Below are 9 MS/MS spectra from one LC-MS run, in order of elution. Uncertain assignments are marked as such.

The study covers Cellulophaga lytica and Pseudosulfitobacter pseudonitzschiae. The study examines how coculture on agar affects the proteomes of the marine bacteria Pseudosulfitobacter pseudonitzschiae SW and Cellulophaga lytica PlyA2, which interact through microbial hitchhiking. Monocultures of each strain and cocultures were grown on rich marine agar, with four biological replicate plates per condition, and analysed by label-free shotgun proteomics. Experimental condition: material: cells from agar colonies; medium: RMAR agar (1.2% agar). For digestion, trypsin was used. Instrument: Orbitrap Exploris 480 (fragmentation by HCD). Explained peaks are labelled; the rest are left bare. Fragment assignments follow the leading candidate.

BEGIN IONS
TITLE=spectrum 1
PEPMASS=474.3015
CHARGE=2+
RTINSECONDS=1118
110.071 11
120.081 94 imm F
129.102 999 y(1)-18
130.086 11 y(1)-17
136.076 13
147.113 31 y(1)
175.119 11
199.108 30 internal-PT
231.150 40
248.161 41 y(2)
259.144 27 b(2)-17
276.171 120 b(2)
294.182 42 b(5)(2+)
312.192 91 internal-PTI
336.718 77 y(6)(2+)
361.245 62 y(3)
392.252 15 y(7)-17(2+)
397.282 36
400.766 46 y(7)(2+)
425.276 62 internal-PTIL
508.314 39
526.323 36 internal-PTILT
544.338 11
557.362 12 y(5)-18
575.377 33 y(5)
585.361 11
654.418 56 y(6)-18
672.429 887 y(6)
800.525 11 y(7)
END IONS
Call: FKPTILTK
ID confidence: 99%
PTMs: none; Calculated mass: 946.5852 Da; Observed mass: 946.588 Da

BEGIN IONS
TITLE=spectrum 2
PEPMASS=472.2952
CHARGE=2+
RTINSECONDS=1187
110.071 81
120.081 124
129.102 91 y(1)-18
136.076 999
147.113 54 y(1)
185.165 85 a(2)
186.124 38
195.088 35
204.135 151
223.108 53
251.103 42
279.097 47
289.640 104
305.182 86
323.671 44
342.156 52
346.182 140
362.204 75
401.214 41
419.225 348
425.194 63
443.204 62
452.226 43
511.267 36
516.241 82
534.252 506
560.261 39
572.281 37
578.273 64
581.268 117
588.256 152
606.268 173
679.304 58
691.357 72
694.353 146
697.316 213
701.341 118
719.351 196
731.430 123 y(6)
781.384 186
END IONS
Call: VILDLKDK
ID confidence: 50%
Alternatives: VILDSGIVK 40%
Observed mass: 942.576 Da
Further peaks fit a co-eluting peptide: FGHTYLYDGGTGK [z=3] - 204.135 [y(2)]; 305.182 [y(3)]; 342.156 [b(3)]; 362.204 [y(4)]; 419.225 [y(5)]; 443.204 [b(4)]; 534.252 [y(6)]; 606.268 [b(5)]; 697.316 [y(7)]; 719.351 [b(6)]

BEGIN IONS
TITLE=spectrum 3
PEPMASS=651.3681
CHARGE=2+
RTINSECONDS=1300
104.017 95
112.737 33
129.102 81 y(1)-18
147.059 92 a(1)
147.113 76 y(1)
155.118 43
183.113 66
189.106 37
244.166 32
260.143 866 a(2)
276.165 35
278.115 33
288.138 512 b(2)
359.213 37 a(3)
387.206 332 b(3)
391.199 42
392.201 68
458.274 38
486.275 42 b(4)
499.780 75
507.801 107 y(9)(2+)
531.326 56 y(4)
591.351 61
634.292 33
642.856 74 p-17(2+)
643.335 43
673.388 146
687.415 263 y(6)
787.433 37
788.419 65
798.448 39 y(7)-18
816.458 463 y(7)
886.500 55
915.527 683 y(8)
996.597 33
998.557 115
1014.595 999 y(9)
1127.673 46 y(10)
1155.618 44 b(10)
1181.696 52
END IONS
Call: C[+71.0371]IVVEGVRVEK
ID confidence: 90%
Protein: 2,3,4,5-tetrahydropyridine-2,6-dicarboxylate N-succinyltransferase (Celly_0077, F0RFH0); Protein's organism: Cellulophaga lytica; Observed mass: 1300.722 Da

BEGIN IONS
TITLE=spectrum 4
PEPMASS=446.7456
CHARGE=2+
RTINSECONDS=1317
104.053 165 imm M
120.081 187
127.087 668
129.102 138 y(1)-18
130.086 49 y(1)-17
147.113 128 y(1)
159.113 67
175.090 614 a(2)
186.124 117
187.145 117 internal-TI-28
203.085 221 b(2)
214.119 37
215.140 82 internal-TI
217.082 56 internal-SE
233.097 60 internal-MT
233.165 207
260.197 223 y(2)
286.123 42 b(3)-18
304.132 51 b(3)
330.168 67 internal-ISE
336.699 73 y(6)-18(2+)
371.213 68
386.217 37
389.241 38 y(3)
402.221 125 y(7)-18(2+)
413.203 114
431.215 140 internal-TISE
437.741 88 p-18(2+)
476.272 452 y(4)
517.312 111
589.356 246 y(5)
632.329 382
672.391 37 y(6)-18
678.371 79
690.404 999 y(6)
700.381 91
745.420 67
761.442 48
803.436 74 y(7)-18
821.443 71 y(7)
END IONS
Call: AMTISEIK
ID confidence: 99%
PTMs: none; Calculated mass: 891.4736 Da; Protein: 12-oxophytodienoate reductase (Celly_2878, F0RBP5); Protein's organism: Cellulophaga lytica; Observed mass: 891.477 Da

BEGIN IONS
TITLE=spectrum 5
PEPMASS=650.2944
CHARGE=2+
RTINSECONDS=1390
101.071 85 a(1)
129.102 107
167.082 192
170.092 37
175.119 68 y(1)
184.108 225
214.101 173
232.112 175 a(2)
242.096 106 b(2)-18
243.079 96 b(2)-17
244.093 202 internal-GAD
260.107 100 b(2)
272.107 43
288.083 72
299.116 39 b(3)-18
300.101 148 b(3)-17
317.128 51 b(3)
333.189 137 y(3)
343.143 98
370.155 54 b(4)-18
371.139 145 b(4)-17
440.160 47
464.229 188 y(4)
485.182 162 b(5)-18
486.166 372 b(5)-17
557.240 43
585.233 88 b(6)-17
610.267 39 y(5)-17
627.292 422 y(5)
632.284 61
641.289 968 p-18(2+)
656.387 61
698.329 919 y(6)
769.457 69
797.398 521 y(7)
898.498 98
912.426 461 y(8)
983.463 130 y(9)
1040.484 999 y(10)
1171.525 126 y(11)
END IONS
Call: QMGADVAYMGTR
ID confidence: 99%
PTMs: none; Calculated mass: 1298.5747 Da; Protein: 2-nitropropane dioxygenase NPD (Celly_1059, F0RET3); Protein's organism: Cellulophaga lytica; Observed mass: 1298.574 Da

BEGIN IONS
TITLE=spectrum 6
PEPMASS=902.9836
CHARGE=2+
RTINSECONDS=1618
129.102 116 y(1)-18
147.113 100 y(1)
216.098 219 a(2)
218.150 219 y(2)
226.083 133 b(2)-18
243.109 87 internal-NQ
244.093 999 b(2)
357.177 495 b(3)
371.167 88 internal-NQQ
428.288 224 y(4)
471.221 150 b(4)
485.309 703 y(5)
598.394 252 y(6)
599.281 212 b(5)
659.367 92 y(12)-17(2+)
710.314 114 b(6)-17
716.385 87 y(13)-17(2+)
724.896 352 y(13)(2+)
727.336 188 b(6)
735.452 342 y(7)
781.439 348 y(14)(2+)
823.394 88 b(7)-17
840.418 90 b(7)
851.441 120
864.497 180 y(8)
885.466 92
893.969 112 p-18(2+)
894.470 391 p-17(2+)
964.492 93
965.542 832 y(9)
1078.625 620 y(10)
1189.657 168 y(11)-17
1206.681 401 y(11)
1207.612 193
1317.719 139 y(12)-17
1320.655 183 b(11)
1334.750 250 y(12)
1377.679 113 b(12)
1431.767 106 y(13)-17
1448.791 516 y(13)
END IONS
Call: NEINQQITEHIGPIAK
ID confidence: 99%
PTMs: none; Calculated mass: 1803.9479 Da; Protein: Acetate--CoA ligase (Celly_1908, F0RCN4); Protein's organism: Cellulophaga lytica; Observed mass: 1803.953 Da

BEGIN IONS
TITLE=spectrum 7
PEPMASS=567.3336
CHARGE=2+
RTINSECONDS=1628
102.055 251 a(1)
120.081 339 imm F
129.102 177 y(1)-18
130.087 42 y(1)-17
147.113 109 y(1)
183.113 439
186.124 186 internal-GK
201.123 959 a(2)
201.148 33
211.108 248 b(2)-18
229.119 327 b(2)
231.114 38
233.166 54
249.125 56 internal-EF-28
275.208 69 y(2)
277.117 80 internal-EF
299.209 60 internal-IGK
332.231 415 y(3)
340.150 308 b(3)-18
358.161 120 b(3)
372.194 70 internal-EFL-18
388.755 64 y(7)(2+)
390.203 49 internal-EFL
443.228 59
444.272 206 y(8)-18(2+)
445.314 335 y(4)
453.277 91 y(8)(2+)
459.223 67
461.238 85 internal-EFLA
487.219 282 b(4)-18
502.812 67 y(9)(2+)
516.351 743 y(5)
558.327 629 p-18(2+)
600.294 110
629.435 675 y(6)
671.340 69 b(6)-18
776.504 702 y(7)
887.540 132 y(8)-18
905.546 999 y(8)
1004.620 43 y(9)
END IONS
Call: EVEFLAIGKK
ID confidence: 99%
PTMs: none; Calculated mass: 1132.6492 Da; Protein: ATP synthase gamma chain (atpG, F0RHV6); Protein's organism: Cellulophaga lytica; Observed mass: 1132.653 Da

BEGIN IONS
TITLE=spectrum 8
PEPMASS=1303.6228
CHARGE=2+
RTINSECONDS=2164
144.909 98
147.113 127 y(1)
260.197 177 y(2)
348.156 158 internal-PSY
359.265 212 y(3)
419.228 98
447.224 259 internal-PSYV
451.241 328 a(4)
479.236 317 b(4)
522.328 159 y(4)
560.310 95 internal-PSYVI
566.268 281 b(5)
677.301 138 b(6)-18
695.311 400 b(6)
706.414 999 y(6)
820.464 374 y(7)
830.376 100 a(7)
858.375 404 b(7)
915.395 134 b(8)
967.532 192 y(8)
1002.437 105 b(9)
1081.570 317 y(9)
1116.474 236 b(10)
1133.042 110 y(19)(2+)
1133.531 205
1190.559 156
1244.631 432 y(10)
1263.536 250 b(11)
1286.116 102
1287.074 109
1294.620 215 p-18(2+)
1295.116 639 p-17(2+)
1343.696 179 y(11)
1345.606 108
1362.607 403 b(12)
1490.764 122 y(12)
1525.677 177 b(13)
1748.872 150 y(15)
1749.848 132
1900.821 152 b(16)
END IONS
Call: LNNHSEYGSNFVYNFNPSYVIK
ID confidence: 99%
PTMs: none; Calculated mass: 2605.2238 Da; Protein: TonB-dependent receptor plug (Celly_0153, F0RGG3); Protein's organism: Cellulophaga lytica; Observed mass: 2605.231 Da

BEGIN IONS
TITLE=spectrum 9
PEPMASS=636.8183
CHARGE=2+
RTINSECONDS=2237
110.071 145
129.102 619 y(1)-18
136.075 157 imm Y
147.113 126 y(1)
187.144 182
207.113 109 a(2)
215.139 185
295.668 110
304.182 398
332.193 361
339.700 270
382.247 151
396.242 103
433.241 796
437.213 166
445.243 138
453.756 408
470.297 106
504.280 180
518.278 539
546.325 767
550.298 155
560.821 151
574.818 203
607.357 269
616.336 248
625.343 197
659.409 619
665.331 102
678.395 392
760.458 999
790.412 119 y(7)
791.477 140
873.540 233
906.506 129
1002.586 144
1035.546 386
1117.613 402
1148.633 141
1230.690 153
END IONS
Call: YATFAWLGDTK
ID confidence: 60%
Observed mass: 1271.622 Da
Further peaks fit a co-eluting peptide: KLIDHAIDELTLITGQK [z=3] - 332.193 [y(3)]; 433.241 [y(4)]; 470.297 [b(4)]; 546.325 [y(5)]; 607.357 [b(5)]; 659.409 [y(6)]; 678.395 [b(6)]; 760.458 [y(7)]; 791.477 [b(7)]; 873.540 [y(8)]; 906.506 [b(8)]; 1002.586 [y(9)]; 1035.546 [b(9)]; 1117.613 [y(10)]; 1148.633 [b(10)]; 1230.690 [y(11)]